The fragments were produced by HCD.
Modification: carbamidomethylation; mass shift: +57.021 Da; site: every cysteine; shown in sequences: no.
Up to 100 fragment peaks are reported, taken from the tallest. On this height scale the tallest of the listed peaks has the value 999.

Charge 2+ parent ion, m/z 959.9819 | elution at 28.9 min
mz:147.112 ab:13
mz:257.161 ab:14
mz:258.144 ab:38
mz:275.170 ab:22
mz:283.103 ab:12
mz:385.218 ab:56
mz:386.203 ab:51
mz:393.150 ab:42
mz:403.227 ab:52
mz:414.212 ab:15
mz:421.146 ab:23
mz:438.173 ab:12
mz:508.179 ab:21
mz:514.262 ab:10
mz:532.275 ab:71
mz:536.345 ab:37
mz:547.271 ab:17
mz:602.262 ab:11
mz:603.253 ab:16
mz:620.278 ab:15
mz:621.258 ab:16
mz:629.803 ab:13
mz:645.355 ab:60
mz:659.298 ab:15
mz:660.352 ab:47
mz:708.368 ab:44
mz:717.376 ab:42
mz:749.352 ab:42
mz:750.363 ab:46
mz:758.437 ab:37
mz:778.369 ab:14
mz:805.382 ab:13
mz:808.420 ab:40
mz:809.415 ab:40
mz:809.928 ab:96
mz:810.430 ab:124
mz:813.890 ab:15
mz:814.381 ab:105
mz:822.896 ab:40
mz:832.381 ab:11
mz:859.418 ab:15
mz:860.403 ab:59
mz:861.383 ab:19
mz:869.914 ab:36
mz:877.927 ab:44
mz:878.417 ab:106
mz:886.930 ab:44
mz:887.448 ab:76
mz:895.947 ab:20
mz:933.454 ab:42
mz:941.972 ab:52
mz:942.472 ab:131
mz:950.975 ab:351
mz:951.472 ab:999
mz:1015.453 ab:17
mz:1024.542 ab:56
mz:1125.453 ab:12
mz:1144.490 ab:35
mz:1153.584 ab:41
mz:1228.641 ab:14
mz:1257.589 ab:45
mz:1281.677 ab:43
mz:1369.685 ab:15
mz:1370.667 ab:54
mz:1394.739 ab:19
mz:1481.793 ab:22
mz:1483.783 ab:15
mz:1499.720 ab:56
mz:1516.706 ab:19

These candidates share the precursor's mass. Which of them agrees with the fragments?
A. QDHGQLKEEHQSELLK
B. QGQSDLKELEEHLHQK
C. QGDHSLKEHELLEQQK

C, which is QGDHSLKEHELLEQQK. Matching b and y ions: 5 for A, 6 for B and 15 for C.

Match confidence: confident
Annotated peaks:
| m/z | ion |
|---|---|
| 147.112 | y1 |
| 257.161 | y2-H2O |
| 258.144 | y2-NH3 |
| 275.170 | y2 |
| 283.103 | b3-H2O |
| 385.218 | y3-H2O |
| 386.203 | y3-NH3 |
| 403.227 | y3 |
| 421.146 | b4-NH3 |
| 438.173 | b4 |
| 508.179 | b5-NH3 |
| 514.262 | y4-H2O |
| 532.275 | y4 |
| 620.278 | b6-H2O |
| 621.258 | b6-NH3 |
| 645.355 | y5 |
| 749.352 | b7-NH3 |
| 750.363 | b13-NH3^2 |
| 758.437 | y6 |
| 809.928 | y13^2 |
| 810.430 | y13^2 iso1 |
| 813.890 | b14-H2O^2 |
| 814.381 | b14-NH3^2 |
| 822.896 | b14^2 |
| 877.927 | b15-H2O^2 |
| 886.930 | b15^2 |
| 887.448 | y15-NH3^2 |
| 895.947 | y15^2 |
| 950.975 | prec-H2O^2 |
| 951.472 | prec-NH3^2 |
| 1015.453 | b9-NH3 |
| 1024.542 | y8 |
| 1144.490 | b10-NH3 |
| 1153.584 | y9 |
| 1257.589 | b11-NH3 |
| 1281.677 | y10 |
| 1369.685 | b12-H2O |
| 1370.667 | b12-NH3 |
| 1481.793 | y12 |
| 1499.720 | b13-NH3 |